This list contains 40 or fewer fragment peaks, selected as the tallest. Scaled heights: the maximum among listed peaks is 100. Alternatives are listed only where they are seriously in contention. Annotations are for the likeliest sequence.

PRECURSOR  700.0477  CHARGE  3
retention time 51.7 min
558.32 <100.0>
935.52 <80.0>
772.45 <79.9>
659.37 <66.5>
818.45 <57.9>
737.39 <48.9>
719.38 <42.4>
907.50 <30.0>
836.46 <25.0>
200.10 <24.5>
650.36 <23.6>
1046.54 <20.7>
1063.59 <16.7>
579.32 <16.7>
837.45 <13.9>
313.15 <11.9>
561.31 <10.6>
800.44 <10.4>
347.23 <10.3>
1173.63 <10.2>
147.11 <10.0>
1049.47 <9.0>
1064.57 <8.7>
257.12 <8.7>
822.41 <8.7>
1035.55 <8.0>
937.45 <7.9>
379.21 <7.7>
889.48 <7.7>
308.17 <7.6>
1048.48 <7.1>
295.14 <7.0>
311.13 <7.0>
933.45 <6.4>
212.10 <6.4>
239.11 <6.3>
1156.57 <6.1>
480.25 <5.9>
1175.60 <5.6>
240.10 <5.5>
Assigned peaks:
m/z 147.11: y1
m/z 200.10: AQ internal
m/z 212.10: PN internal
m/z 257.12: QQ internal
m/z 295.14: TPN-H2O internal
m/z 308.17: b3
m/z 313.15: TPN internal
m/z 347.23: y3
m/z 379.21: b4
m/z 480.25: b5
m/z 558.32: y5
m/z 561.31: b6-H2O
m/z 579.32: b6
m/z 650.36: b7
m/z 659.37: y6
m/z 719.38: b8-H2O
m/z 737.39: b8
m/z 772.45: y7
m/z 818.45: b9-H2O
m/z 836.46: b9
m/z 889.48: b10-H2O
m/z 907.50: b10
m/z 935.52: y8
m/z 1035.55: b11
m/z 1046.54: y9-NH3
m/z 1173.63: y10-H2O
Proposed peptides:
- LGHATVASVAQQYLTPNTVK (0.99)
Explained intensity: 86%; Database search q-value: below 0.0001; Protein: Nuclease PA3 (SMACR_03738, A0A8S8ZHT6); Species: Sordaria macrospora

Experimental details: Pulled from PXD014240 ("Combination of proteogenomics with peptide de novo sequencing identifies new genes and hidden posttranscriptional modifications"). This sample is of Sordaria macrospora origin. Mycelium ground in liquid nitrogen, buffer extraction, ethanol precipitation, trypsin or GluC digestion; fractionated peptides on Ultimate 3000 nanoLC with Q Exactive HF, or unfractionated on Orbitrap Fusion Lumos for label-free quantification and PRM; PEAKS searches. The proteins were cleaved with trypsin.